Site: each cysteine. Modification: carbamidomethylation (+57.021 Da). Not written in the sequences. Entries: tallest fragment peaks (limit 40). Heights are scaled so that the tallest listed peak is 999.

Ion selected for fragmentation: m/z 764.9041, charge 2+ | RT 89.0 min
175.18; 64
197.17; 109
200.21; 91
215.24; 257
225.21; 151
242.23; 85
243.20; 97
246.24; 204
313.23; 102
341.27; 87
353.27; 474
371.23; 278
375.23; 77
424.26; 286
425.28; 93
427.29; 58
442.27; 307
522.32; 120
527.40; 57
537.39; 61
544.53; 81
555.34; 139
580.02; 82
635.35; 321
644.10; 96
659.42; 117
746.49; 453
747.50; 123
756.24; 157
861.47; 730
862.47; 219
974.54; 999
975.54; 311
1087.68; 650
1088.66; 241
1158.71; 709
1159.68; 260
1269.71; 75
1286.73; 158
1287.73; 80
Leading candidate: KIAELMPGAS[Formyl]GAEVK
Assignment confidence: 0.80
Next best: something else, 0.20
Precursor neutral mass: 1527.794 Da
What each peak is: 974.54 y_10 | 1087.68 y_11 | 746.49 y_8 | 635.35 y_13-H2O 2+ | 975.54 y_10 isotope | 442.27 b_4 | 424.26 b_4-H2O | 1088.66 y_11 isotope | 246.24 y_2 | 756.24 prec-H2O 2+ | 225.21 b_2-NH3 | 555.34 b_5 | 747.50 y_8 isotope | 313.23 b_3 | 242.23 b_2 | 544.53 y_11 2+ | 375.23 y_3 | 1269.71 y_13-H2O | 537.39 b_5-H2O | 527.40 a_5

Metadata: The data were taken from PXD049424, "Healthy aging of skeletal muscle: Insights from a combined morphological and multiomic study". The sample is from Homo sapiens. Sample details: material: skeletal muscle biopsy; clinical group: healthy (no neuromuscular disorder); extract: whole tissue protein lysate, tryptic digest. Enzyme: trypsin. For these measurements the instrument was Orbitrap Fusion Lumos and fragmentation was done by HCD. Fragment tolerance: 0.5 m/z.